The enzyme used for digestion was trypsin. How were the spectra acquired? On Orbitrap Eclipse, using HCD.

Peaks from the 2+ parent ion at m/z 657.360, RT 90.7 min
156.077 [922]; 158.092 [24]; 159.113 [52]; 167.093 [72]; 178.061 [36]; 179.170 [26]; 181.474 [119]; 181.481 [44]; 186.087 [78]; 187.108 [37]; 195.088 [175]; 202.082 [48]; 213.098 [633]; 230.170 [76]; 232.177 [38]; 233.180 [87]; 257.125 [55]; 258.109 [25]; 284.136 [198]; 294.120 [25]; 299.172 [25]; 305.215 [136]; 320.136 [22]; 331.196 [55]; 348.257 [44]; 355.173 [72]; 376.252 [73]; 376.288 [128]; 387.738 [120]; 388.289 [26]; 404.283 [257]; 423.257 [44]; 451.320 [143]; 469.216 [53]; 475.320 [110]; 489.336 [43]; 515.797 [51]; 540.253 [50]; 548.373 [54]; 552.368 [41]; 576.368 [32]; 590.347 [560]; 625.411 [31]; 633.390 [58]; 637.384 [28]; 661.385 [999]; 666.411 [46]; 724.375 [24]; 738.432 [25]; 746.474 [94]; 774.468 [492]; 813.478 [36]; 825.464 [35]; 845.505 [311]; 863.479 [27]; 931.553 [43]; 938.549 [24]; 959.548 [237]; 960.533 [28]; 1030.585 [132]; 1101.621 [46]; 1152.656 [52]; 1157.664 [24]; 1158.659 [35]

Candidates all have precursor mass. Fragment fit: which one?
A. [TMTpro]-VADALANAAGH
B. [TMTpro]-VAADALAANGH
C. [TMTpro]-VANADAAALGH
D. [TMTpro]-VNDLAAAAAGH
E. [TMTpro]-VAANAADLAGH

Answer: A
How many b and y ions match? 16 for A, 9 for B, 6 for C, 9 for D and 8 for E.

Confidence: 0.99
Fragment ions: 661.385 b4, 156.077 y1, 213.098 y2, 590.347 b3, 774.468 b5, 845.505 b6, 404.283 b1, 959.548 b7, 284.136 y3, 195.088 y2-H2O, 305.215 whole tag, 1030.585 b8, 376.288 a1, 475.320 b2, 746.474 a5, 186.087 int. AN, 355.173 y4, 633.390 a4, 257.125 int. ANA, 469.216 y5, 540.253 y6, 1101.621 b9, 931.553 a7, 258.109 int. ADA, 299.172 int. LAN, 158.092 int. AN-CO, 724.375 y8